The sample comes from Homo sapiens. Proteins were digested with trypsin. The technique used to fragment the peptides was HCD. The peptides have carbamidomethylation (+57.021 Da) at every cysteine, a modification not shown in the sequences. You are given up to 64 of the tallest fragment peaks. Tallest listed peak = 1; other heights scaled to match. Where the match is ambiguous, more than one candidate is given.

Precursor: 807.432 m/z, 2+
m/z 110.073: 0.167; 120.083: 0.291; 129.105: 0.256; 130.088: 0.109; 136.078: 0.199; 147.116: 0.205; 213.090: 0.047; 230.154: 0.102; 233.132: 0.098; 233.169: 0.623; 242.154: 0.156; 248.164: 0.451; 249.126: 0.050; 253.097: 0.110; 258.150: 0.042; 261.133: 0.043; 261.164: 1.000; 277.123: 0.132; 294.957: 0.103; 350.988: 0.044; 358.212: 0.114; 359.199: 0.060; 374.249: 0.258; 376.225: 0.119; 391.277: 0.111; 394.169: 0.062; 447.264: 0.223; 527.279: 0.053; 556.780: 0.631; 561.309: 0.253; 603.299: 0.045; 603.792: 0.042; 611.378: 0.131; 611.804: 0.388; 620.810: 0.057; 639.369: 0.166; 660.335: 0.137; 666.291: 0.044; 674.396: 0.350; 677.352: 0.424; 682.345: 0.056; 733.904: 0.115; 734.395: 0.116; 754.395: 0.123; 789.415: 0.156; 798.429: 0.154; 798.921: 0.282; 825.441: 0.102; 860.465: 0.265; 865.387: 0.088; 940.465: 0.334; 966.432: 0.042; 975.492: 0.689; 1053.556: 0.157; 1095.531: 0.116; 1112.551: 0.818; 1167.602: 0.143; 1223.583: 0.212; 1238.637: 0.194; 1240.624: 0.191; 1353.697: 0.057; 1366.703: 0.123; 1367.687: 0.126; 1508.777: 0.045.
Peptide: FLLQHQ(+0.98)ADVNAKTK, probability 75%; FLLQHQADVN(+0.98)AKTK, probability 15%; FLLQ(+0.98)HQADVNAKTK, probability 10%
These differ only in where the modification sits.
Protein match: Ankyrin-1 (ANK1, P16157) | Location: 719-732
Identified fragments for the first candidate: 147.116 = y1, 248.164 = y2, 975.492 = y9, 1112.551 = y10, 556.780 = y10^2+, 1240.624 = y11, 620.810 = y11^2+, 1353.697 = y12, 677.352 = y12^2+, 733.904 = y13^2+, 261.164 = b2, 374.249 = b3, 639.369 = b5, 1053.556 = b9, 527.279 = b9^2+, 1167.602 = b10, 1238.637 = b11, 1366.703 = b12, 734.395 = b13^2+, 129.105 = y1-H2O, 130.088 = y1-NH3, 230.154 = y2-H2O, 1095.531 = y10-NH3, 1223.583 = y11-NH3, 611.804 = y11-H2O^2+, 233.169 = a2, 611.378 = a5, 798.429 = prec-H2O^2+, 798.921 = prec-NH3^2+, 242.154 = int. LQ, 110.073 = imm H, 120.083 = imm F